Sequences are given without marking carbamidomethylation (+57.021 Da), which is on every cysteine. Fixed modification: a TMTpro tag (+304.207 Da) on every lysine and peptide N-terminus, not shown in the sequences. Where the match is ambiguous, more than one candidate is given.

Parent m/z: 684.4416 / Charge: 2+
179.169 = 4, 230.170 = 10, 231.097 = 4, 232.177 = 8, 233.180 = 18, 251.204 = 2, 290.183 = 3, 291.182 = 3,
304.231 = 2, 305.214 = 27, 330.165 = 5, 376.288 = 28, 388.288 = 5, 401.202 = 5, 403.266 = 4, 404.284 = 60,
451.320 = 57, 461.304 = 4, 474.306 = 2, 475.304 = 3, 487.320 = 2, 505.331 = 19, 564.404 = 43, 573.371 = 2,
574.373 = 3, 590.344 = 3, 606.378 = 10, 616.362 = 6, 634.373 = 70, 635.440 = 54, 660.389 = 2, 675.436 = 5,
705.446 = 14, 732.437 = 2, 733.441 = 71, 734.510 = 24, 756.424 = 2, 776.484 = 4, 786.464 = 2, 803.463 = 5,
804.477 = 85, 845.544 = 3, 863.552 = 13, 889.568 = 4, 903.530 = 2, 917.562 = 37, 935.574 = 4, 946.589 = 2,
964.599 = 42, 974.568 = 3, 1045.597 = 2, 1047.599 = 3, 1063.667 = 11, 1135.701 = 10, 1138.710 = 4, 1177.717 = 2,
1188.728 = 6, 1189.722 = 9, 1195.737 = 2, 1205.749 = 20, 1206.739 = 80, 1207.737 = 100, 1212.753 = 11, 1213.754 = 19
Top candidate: VTEVALK
Probability correct: 0.99
Other contenders: none
Formula: C50[13C]14H112N10[15N]4O17
Intensity explained: 65%
Backbone bonds with an ion: 6 of 6
Organism: Homo sapiens
Residues whose order the peaks leave open: none
Interpreted peaks:
TE internal	231.10
intact tag	305.21
TEV internal	330.17
a1	376.29
TEVA internal	401.20
b1	404.28
y1	451.32
b2-H2O	487.32
b2	505.33
y2	564.40
a3	606.38
b3-H2O	616.36
b3	634.37
y3	635.44
p-H2O++	675.44
a4	705.45
b4	733.44
y4	734.51
a5	776.48
b5-H2O	786.46
b5	804.48
y5-H2O	845.54
y5	863.55
a6	889.57
b6	917.56
y6-H2O	946.59
y6	964.60

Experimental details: Sample source (organism): Homo sapiens. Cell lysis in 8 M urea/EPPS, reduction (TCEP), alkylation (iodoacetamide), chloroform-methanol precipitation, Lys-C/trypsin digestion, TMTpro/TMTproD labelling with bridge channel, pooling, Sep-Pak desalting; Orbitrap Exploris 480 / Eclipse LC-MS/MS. The sample: material: cells. The enzyme used for digestion was trypsin. The spectra were recorded with HCD fragmentation.